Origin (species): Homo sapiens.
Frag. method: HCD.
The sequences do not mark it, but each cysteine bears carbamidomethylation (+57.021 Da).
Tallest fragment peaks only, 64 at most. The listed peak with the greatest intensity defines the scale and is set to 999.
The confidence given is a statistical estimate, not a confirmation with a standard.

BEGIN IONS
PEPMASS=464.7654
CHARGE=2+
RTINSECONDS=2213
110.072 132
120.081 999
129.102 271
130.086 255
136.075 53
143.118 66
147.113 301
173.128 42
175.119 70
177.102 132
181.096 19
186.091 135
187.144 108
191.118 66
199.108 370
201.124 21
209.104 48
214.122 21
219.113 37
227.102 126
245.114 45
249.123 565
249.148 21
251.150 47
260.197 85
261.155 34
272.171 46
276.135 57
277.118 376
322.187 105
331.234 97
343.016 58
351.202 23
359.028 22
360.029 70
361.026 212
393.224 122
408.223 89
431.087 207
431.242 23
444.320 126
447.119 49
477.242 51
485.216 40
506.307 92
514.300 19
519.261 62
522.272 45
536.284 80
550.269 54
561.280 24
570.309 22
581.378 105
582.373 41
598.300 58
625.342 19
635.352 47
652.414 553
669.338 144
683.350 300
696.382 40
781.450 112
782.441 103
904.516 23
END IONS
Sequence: FEAHLAIK
How sure: confident
Lower-ranked matches: nothing close
Modified residues: none
Molecular formula: C44H69N11O11
Monoisotopic mass: 927.5178 Da
Precursor mass error: -1.7 ppm
Intensity explained: 59%
Bonds covered: 7 of 7
Measured neutral mass: 927.516 Da
Order not fixed by the main ion series: none
Peak labels: imm(F) at 120.081 | a2 at 249.123 | y6 at 652.414 | b2 at 277.118 | y1 at 147.113 | y1-H2O at 129.102 | y1-NH3 at 130.086 | b6 at 669.338 | imm(H) at 110.072 | y4 at 444.320 | AHLA internal at 393.224 | y7 at 781.450 | y5 at 581.378 | AHL internal at 322.187 | y3 at 331.234 | y2 at 260.197 | b5 at 598.300 | AH internal at 209.104 | HL internal at 251.150 | b4 at 485.216 | a5 at 570.309